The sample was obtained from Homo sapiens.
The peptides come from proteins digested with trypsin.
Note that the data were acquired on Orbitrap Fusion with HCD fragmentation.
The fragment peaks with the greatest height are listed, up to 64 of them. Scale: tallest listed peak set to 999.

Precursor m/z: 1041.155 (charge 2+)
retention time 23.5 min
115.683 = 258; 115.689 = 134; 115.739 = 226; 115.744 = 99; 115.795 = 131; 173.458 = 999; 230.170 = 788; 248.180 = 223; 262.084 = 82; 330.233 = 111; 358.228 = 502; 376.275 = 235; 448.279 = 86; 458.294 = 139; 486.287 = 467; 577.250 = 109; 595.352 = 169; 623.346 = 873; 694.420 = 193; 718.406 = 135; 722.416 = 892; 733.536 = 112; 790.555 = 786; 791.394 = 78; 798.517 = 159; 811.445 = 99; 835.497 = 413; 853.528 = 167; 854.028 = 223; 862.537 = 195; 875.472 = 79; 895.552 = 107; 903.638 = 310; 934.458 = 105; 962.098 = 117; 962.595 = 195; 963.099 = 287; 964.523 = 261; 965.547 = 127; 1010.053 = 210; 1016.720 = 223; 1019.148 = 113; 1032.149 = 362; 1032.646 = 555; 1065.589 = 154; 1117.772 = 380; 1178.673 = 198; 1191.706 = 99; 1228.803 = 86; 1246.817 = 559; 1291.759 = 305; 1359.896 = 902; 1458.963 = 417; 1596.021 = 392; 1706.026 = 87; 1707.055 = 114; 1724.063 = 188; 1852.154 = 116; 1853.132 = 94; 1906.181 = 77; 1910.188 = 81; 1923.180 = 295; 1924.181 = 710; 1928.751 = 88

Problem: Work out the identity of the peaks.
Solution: y8 (1359.896), b4 (722.416), b3 (623.346), intact tag (230.170), y3 (790.555), y7 (1246.817), parent-NH3++ (1032.646), b1 (358.228), b2 (486.287), y9 (1458.963), b5 (835.497), y10 (1596.021), y6 (1117.772), parent-H2O++ (1032.149), y4 (903.638), b9 (1291.759), y1 (376.275), y11-NH3++ (854.028), y5 (1016.720), b8 (1178.673), y11++ (862.537), a4 (694.420), y11 (1724.063), a3 (595.352), b11++ (853.528), y10++ (798.517), b7 (1065.589), a2 (458.294), y11-NH3 (1707.055), y2 (733.536), a1 (330.233), b11 (1706.026), y7-H2O (1228.803)

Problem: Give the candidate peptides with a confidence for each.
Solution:
* [TMT6plex]-QQHVIETLIGK[TMT6plex]K[TMT6plex]	99%

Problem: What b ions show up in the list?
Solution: b1, b2, b3, b4, b5, b7, b8, b9 and b11.

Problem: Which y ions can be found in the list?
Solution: y1, y2, y3, y4, y5, y6, y7, y8, y9, y10 and y11.

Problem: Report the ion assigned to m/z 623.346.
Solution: That peak, m/z 623.346, is b3: the first 3 residues (QQH), charge 1+.